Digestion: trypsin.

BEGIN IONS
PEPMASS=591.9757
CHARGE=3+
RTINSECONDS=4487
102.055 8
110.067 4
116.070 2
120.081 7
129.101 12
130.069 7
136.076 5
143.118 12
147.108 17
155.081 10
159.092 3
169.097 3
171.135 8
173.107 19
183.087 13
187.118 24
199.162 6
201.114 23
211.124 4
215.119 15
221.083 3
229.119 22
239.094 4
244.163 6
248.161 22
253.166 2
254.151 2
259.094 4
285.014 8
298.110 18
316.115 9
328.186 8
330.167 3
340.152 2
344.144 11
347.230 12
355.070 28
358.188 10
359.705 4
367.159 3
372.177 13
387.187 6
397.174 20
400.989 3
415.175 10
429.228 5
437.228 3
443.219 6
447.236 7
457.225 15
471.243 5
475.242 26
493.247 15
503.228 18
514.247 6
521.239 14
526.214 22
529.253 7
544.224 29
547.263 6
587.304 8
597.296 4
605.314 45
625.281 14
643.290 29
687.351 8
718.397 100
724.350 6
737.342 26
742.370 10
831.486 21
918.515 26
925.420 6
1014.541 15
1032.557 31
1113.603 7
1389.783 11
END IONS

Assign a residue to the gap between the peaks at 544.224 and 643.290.
The gap equals 99.066 and corresponds to valine (V), which has a residue mass of 99.068.

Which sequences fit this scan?
- EADVEVVNSLLEEVTK - 99%

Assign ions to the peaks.
102.06 [a1] | 116.07 [y2-NH3 2+] | 229.12 [int. VE] | 248.16 [y2] | 259.09 [int. EE] | 316.12 [b3] | 328.19 [int. VEV] | 330.17 [int. EVT] | 344.14 [int. DVE] | 347.23 [y3] | 359.71 [y6 2+] | 372.18 [int. LEE] | 397.17 [b4-H2O] | 471.24 [int. LEEV] | 526.21 [b5-H2O] | 544.22 [b5] | 587.30 [y5-H2O] | 605.31 [y5] | 625.28 [b6-H2O] | 643.29 [b6] | 718.40 [y6] | 724.35 [b7-H2O] | 742.37 [b7] | 831.49 [y7] | 918.52 [y8] | 925.42 [b9-H2O] | 1014.54 [y9-H2O] | 1032.56 [y9] | 1113.60 [y10-H2O]

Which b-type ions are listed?
b3, b5, b6 and b7.

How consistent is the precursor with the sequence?
Referenced to the computed m/z of 591.9754, the error is +0.5 ppm.